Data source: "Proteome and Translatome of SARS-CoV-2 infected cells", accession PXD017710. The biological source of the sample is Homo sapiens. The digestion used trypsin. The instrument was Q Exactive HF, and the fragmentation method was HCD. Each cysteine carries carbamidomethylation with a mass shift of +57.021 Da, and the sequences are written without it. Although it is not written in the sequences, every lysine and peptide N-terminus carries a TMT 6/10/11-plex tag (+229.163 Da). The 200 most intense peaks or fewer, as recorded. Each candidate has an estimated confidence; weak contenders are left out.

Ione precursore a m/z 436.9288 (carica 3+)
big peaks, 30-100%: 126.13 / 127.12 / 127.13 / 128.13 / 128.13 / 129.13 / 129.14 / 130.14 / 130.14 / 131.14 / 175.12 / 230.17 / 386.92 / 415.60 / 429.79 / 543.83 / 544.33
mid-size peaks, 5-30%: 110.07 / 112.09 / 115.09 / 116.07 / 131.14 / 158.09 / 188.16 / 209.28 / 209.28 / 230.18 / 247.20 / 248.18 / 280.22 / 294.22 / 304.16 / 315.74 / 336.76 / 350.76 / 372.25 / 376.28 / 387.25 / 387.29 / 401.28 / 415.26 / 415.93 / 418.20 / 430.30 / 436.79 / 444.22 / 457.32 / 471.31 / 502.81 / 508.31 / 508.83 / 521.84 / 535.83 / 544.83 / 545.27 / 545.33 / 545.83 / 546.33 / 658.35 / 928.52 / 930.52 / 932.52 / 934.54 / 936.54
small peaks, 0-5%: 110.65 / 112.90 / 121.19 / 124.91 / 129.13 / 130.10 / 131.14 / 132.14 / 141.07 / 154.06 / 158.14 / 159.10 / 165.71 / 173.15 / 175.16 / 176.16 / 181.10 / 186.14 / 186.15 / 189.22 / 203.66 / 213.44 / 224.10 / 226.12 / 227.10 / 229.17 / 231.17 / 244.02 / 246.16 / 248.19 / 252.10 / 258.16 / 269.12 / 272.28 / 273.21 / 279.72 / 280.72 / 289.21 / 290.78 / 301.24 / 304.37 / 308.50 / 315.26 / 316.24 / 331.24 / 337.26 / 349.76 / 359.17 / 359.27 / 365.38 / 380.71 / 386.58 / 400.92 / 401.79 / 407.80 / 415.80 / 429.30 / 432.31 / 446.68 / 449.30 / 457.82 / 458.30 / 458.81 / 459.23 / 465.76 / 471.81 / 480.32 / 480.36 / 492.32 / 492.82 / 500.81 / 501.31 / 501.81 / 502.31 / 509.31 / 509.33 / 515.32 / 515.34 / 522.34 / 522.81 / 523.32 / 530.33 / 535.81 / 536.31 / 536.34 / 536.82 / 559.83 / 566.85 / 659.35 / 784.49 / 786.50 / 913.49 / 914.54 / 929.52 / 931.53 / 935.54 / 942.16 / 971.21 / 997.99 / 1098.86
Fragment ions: [(129.13, "tag reporter"), (128.13, "tag reporter"), (129.14, "tag reporter"), (131.14, "tag reporter"), (127.13, "tag reporter"), (127.12, "tag reporter"), (415.60, "prec-CH4SO+++"), (128.13, "tag reporter"), (130.14, "tag reporter"), (230.17, "cleaved tag"), (130.14, "tag reporter"), (175.12, "y1+"), (429.79, "b4++"), (126.13, "tag reporter"), (131.14, "tag reporter"), (415.93, "prec-CH4SO+++ M+1"), (158.09, "y1-NH3+"), (112.09, "immonium R-NH3"), (545.27, "y5-CH4SO+"), (294.22, "b1++"), (658.35, "y6-CH4SO+"), (304.16, "y2+"), (401.28, "b3++"), (430.30, "b4++ M+1"), (444.22, "y4-CH4SO+"), (350.76, "b2++"), (131.14, "tag reporter"), (401.79, "b3++ M+1"), (129.13, "tag reporter"), (659.35, "y6-CH4SO+ M+1"), (132.14, "tag reporter M+1"), (231.17, "cleaved tag M+1")]
Peptide candidates:
1) KLTGM(ox)ER (confidence 90%)
Formula: C50[13C]8H103N13[15N]2O16S
Monoisotopic mass: 1307.7637 Da
Explained intensity: 58%
Cleavages seen: 6 of 6
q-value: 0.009
Protein match: Spectrin beta chain, non-erythrocytic 1 (SPTBN1, Q01082)
Measured neutral mass: 1307.765 Da
Order not shown by the fragments: none